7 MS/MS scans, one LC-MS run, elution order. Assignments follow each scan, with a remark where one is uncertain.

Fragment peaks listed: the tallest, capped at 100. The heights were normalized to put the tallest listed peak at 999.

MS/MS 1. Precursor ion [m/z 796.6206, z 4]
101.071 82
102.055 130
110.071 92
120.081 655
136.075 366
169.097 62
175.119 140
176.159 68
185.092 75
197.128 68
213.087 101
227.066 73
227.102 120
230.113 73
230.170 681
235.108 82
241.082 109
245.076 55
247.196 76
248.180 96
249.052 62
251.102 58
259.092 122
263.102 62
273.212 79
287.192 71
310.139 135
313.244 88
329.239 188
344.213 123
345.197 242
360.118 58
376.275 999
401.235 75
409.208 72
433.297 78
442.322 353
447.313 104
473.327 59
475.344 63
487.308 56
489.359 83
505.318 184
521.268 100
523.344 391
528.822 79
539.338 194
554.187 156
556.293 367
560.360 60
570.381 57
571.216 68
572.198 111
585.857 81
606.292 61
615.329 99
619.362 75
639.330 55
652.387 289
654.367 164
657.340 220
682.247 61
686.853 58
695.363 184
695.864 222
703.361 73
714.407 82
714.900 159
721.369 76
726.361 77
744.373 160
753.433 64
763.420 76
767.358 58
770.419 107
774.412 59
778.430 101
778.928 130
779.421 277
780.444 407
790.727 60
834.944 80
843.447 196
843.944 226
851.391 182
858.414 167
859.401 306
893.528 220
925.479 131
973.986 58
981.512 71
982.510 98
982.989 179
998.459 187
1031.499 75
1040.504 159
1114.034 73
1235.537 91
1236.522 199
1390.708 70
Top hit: (+229.16)-GPGDTSNFDDYEEEEIRVS(+79.97)INEK(+229.16) as its M+2 isotope - very high
Fragment ions: 102.055 [imm. E] | 120.081 [imm. F] | 136.075 [imm. Y] | 230.170 [tag ion] | 287.192 [b1+] | 376.275 [y1+] | 401.235 [y5-H3PO4++] | 487.308 [y2-H2O+] | 505.318 [y2+] | 528.822 [y7-H3PO4++] | 556.293 [b4+] | 619.362 [y3+] | 639.330 [b5-H2O+] | 657.340 [b5+] | 714.407 [y10-H3PO4++] | 726.361 [b6-H2O+] | 744.373 [b6+] | 778.928 [y11-H3PO4++] | 843.447 [y12-H3PO4++] | 843.944 [y12-H3PO4++ M+1] | 858.414 [b7+] | 1235.537 [b10+]

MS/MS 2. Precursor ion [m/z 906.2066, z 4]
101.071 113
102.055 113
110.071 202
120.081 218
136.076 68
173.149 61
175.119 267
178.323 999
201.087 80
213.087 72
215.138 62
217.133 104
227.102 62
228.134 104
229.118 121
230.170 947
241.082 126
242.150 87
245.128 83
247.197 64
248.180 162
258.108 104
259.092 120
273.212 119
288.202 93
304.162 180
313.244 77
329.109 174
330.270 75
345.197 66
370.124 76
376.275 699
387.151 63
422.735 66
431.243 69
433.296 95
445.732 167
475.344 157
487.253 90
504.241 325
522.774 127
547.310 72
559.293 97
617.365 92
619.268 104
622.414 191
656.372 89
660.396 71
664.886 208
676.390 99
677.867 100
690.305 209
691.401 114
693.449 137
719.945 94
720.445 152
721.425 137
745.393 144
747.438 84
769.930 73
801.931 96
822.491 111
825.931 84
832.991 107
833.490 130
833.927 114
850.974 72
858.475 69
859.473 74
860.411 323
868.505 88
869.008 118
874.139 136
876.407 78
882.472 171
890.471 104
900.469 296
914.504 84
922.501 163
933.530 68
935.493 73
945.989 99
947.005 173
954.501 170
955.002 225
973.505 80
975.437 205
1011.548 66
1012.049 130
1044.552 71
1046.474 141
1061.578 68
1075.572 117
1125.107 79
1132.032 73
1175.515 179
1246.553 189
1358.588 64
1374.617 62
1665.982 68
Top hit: (+229.16)-M(+15.99)VALM(+31.99)QEK(+229.16)NDLQLQVQAEADGLADAEER - high
Fragment ions: 101.071 [imm. Q] | 102.055 [imm. E] | 175.119 [y1+] | 230.170 [tag ion] | 304.162 [y2+] | 504.241 [y4+] | 547.310 [b3+] | 619.268 [y5+] | 660.396 [b4+] | 690.305 [y6+] | 833.927 [b10++] | 860.411 [y8+] | 890.471 [b11++] | 945.989 [b12-NH3++] | 954.501 [b12++] | 955.002 [b12++ M+1] | 975.437 [y9+] | 1046.474 [y10+] | 1175.515 [y11+] | 1246.553 [y12+] | 1374.617 [y13+]

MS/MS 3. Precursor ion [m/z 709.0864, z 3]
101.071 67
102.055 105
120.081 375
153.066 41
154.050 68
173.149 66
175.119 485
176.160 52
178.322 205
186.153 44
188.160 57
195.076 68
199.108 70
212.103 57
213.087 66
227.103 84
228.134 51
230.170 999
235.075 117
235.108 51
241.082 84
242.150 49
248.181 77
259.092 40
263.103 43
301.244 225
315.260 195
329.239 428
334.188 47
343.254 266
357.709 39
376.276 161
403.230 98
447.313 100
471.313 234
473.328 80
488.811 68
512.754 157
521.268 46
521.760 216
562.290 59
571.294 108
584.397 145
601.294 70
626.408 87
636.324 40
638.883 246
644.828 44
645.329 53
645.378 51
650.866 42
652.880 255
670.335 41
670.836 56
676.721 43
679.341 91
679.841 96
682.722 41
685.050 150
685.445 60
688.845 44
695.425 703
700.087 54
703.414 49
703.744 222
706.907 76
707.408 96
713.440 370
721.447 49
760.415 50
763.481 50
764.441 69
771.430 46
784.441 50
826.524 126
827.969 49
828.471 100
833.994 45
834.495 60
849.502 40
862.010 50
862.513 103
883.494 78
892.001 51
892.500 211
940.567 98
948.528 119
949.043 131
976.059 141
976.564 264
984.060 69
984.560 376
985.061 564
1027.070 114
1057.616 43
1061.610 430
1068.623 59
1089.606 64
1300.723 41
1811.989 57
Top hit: (+229.16)-IQLELNQVK(+229.16)S(-18.01)EIDR - moderate; alternatively (+229.16)-IQLELNQVK(+229.16)SE(-18.01)IDR - very low
Positional isomers that this scan does not fully resolve.
Fragment ions, assuming the first: 101.071 [imm. Q] | 102.055 [imm. E] | 175.119 [y1+] | 230.170 [tag ion] | 315.260 [a1+] | 343.254 [b1+] | 403.230 [y3+] | 471.313 [b2+] | 584.397 [b3+] | 601.294 [y5+] | 685.445 [a4+] | 695.425 [b4-H2O+] | 703.414 [precursor-NH3+++] | 706.907 [y10++] | 707.408 [y10++ M+1] | 713.440 [b4+] | 771.430 [y11++] | 826.524 [b5+] | 827.969 [y12++] | 862.010 [b11++] | 883.494 [y13-NH3++] | 892.001 [y13++] | 940.567 [b6+] | 976.059 [b13++] | 976.564 [b13++ M+1] | 1057.616 [y7+] | 1068.623 [b7+]

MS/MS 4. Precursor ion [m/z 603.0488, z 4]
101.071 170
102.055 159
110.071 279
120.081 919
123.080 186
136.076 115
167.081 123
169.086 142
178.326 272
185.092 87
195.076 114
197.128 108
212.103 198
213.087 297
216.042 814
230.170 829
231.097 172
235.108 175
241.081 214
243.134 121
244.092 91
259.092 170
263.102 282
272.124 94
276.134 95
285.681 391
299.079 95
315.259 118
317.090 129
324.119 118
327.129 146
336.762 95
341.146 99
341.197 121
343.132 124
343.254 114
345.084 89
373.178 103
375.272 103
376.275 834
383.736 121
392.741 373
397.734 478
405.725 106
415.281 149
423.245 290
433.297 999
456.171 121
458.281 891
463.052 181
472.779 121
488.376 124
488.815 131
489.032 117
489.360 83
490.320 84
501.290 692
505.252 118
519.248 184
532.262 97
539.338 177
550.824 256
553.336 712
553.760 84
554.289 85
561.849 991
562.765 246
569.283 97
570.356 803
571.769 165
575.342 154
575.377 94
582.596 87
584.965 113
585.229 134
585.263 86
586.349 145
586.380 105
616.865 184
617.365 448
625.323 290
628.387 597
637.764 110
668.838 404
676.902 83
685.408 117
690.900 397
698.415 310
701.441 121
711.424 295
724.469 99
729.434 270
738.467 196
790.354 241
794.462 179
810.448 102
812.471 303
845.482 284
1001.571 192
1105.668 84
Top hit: (+229.16)-IDLGTTY(+79.97)SC(+45.99)VGVFQHGK(+229.16) - high; alternatively (+229.16)-IDLGTT(+79.97)YSC(+45.99)VGVFQHGK(+229.16) - very low
Positional isomers that this scan does not fully resolve.
Fragment ions, assuming the first: 101.071 [imm. Q] | 110.071 [imm. H] | 120.081 [imm. F] | 136.076 [imm. Y] | 216.042 [imm. Y(ph)] | 230.170 [tag ion] | 276.134 [internal FQ] | 285.681 [y3++] | 315.259 [a1+] | 317.090 [internal TY(+79.97)-CO] | 341.197 [y4-NH3++] | 343.254 [b1+] | 345.084 [internal TY(+79.97)] | 376.275 [y1+] | 423.245 [y5++] | 433.297 [y2+] | 458.281 [b2+] | 472.779 [y6++] | 501.290 [y7++] | 550.824 [y8++] | 570.356 [y3+] | 625.323 [y9++] | 628.387 [b4+] | 668.838 [y10++] | 698.415 [y4+] | 701.441 [a5+] | 711.424 [b5-H2O+] | 729.434 [b5+] | 790.354 [y11++] | 812.471 [b6-H2O+] | 845.482 [y5+] | 1001.571 [y7+]

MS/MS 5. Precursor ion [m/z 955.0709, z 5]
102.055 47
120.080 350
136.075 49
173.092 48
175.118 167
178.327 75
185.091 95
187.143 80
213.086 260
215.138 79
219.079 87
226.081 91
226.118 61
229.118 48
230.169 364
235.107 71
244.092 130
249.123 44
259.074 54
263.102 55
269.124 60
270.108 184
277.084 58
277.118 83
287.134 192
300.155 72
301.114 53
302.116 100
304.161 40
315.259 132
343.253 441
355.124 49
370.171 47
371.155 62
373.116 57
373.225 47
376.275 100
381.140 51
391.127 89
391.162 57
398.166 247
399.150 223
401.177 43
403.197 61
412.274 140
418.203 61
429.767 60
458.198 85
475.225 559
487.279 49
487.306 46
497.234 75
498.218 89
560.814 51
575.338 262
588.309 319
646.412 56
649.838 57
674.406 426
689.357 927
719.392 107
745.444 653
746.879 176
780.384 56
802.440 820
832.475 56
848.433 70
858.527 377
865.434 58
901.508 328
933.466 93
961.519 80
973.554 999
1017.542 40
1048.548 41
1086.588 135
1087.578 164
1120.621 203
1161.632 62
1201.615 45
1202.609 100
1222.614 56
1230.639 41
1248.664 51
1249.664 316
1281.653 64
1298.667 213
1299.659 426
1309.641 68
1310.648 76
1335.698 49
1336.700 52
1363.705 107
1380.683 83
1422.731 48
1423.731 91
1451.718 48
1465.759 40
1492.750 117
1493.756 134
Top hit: (+229.16)-LC(+45.99)YVALDFENEM(+15.99)ATAASSSSLEK(+229.16)SYELPDGQVITIGNER - high; alternatively (+229.16)-LC(+45.99)YVALDFEQEMATAASSSSLEK(+229.16)SYELPDGQVITIGNER as its M+2 isotope - very low
Another sequence also explains some of the peaks.
Fragment ions, assuming the first: 102.055 [imm. E] | 120.080 [imm. F] | 136.075 [imm. Y] | 175.118 [y1+] | 230.169 [tag ion] | 270.108 [internal PDG] | 287.134 [y2-NH3+] | 300.155 [internal ALD] | 301.114 [internal DGQ] | 304.161 [y2+] | 315.259 [a1+] | 343.253 [b1+] | 373.116 [internal NEM(+15.99)-H2O] | 391.127 [internal NEM(+15.99)] | 391.162 [internal FEN] | 398.166 [internal PDGQ] | 401.177 [y3-NH3+] | 418.203 [y3+] | 458.198 [y4-NH3+] | 475.225 [y4+] | 497.234 [internal PDGQV] | 588.309 [y5+] | 649.838 [y12++] | 689.357 [y6+] | 802.440 [y7+] | 901.508 [y8+] | 1086.588 [y10+] | 1201.615 [y11+] | 1230.639 [y20-NH3++] | 1298.667 [y12+]

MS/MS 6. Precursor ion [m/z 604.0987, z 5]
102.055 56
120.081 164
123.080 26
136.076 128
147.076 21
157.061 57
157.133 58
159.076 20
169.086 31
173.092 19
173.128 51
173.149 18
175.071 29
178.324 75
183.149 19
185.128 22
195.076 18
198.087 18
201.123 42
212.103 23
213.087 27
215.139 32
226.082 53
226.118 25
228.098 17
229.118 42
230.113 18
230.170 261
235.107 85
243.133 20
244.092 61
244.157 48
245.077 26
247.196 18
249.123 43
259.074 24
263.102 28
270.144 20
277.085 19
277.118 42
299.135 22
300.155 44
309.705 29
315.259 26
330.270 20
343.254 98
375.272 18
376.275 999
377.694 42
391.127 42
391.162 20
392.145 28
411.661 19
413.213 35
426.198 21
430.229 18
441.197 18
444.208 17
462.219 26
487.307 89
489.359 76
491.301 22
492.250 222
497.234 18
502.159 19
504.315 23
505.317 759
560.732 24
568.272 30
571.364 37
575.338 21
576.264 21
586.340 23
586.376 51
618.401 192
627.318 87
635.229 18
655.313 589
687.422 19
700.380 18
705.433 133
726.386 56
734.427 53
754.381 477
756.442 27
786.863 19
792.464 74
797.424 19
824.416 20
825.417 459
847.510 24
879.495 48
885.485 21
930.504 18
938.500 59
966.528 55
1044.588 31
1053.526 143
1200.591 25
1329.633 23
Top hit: (+229.16)-LC(+45.99)YVALDFEQEM(+15.99)ATAASSSSLEK(+229.16) as its M+3 isotope - high
Fragment ions: 102.055 [imm. E] | 120.081 [imm. F] | 136.076 [imm. Y] | 147.076 [internal SS-CO] | 157.061 [internal SS-H2O] | 157.133 [internal AL-CO] | 159.076 [internal AS] | 173.092 [internal AT] | 173.128 [internal SL-CO] | 175.071 [internal SS] | 185.128 [internal AL] | 201.123 [internal SL] | 212.103 [internal AAS-H2O] | 215.139 [internal LE-CO] | 229.118 [internal LD] | 230.113 [internal AAS] | 230.170 [tag ion] | 235.107 [internal DF-CO] | 243.133 [internal LE] | 244.157 [y2-H2O++] | 249.123 [internal FE-CO] | 259.074 [internal EM(+15.99)-H2O] | 263.102 [internal DF] | 277.085 [internal EM(+15.99)] | 277.118 [internal FE] | 300.155 [internal ALD] | 309.705 [y3++] | 315.259 [a1+] | 343.254 [b1+] | 376.275 [y1+] | 391.162 [internal M(+15.99)ATA] | 392.145 [internal DFE] | 487.307 [y2-H2O+] | 492.250 [b2+] | 505.317 [y2+] | 618.401 [y3+] | 627.318 [a3+] | 655.313 [b3+] | 687.422 [y4-H2O+] | 705.433 [y4+] | 726.386 [a4+] | 754.381 [b4+] | 792.464 [y5+] | 797.424 [a5+] | 825.417 [b5+] | 879.495 [y6+] | 938.500 [b6+] | 966.528 [y7+] | 1053.526 [b7+] | 1200.591 [b8+] | 1329.633 [b9+]

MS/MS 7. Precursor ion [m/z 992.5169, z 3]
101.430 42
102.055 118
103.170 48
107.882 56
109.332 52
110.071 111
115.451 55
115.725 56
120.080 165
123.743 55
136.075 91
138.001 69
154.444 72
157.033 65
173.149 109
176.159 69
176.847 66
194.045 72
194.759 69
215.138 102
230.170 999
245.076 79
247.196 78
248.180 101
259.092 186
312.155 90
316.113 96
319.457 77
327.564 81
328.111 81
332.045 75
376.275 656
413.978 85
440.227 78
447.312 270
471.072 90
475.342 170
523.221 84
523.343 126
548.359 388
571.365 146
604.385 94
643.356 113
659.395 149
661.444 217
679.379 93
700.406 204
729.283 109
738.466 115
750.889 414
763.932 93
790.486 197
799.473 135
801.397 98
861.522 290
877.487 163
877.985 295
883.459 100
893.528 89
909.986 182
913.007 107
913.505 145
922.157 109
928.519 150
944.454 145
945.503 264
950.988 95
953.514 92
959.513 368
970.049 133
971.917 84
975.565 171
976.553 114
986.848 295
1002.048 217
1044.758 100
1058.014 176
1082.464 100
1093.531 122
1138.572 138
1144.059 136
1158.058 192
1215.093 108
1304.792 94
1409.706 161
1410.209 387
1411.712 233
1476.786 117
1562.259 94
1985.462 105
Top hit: (+229.16)-IK(+100.02)EVTERAEDEEEINAELTAK(+229.16) - high
Fragment ions: 102.055 [imm. E] | 230.170 [tag ion] | 316.113 [internal AED] | 376.275 [y1+] | 447.312 [y2+] | 548.359 [y3+] | 571.365 [b2+] | 661.444 [y4+] | 700.406 [b3+] | 750.889 [b10++] | 790.486 [y5+] | 799.473 [b4+] | 861.522 [y6+] | 944.454 [b13++] | 975.565 [y7+] | 986.848 [precursor-NH3+++] | 1058.014 [b15++] | 1093.531 [b16++] | 1138.572 [y18++] | 1158.058 [b17++]

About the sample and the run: The sample material stems from Mus musculus. Recorded for this sample: strain: C57BL/6J; material: quadriceps muscle; extract: TiO2 phosphopeptide enrichment (acetyl-lysine flow-through); sex: female; mixed groups: young, aged, aged + Corylin, pooled reference. Protein digestion was performed with trypsin. Acquisition instrument: Orbitrap Fusion Lumos.